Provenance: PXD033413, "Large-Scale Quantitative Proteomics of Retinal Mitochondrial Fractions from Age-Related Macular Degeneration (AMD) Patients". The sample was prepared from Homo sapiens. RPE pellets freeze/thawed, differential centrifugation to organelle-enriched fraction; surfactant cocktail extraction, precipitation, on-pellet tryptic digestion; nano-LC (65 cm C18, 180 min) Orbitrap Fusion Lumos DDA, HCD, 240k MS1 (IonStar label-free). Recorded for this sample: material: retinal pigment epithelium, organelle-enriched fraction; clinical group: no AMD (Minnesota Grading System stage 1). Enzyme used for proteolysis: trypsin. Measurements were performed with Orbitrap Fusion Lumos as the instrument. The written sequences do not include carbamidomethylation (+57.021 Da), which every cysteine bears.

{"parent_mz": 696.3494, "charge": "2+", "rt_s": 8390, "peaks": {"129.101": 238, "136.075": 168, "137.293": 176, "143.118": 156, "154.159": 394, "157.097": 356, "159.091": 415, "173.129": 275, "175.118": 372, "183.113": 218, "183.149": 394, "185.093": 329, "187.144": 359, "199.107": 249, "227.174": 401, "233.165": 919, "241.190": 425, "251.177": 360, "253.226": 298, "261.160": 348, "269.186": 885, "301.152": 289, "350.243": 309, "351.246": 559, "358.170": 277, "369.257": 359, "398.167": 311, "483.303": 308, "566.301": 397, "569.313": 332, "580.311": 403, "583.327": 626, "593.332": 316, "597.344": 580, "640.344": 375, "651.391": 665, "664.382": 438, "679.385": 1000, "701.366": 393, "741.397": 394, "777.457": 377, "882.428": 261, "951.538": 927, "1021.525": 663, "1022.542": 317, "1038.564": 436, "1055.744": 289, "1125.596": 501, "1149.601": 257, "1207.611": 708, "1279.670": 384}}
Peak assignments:
- 175.118: y1 +R
- 593.332: y5
- 664.382: y6 +A
- 777.457: y7 +L
- 1021.525: y9 +DE
- 1207.611: y10 +W
- 185.093: b2 +SP
- 157.097: a2
- 159.091: W immonium
Top candidate: SPWDELALAFSR
Confidence in the match: near certain, 99%
PTMs: none | Elemental formula: C64H94N16O19 | Monoisotopic mass: 1390.6881 Da | Error: -2.8 ppm | Backbone bonds with an ion: 6 of 11 | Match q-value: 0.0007 | Protein match: Trimeric intracellular cation channel type B (TMEM38B, Q9NVV0) | Position in protein: 3-14 | Neutral mass: 1390.684 Da | Cleavage: one end was not made by the enzyme